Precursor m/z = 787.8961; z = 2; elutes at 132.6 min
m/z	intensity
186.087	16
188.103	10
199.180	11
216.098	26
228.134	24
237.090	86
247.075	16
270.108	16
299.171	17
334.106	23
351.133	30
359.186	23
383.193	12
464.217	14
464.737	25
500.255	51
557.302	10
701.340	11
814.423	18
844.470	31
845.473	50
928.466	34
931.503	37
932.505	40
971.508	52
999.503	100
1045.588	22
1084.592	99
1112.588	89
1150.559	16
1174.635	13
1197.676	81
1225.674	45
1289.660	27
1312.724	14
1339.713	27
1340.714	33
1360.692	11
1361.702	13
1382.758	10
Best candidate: NTADELSPALGMLSR
Confidence in the match: tentative
Neutral mass: 1573.778 Da
Assigned peaks: 844.470 = y8, 931.503 = y9, 216.098 = b2, 270.108 = b3-NH3, 188.103 = a2, 932.505 = y9 iso1
Another precursor seems to contribute: AMRPSGTLNAIINAM(+15.99), charge 2, m/z 788.40; its peaks: 237.090 = y2, 351.133 = y3, 359.186 = b3, 464.217 = y4, 701.340 = b7, 814.423 = b8, 928.466 = b9, 999.503 = b10, 1112.588 = b11, 1225.674 = b12, 1339.713 = b13

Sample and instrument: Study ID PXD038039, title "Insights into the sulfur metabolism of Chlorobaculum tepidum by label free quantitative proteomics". Material from Chlorobaculum tepidum TLS was analysed. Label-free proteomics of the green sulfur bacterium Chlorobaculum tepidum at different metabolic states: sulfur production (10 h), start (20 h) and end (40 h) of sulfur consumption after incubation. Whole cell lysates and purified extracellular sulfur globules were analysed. The sample: material: whole cell lysate; time: 20 hours post incubation. enzyme=trypsin. The peptide ions were fragmented by HCD.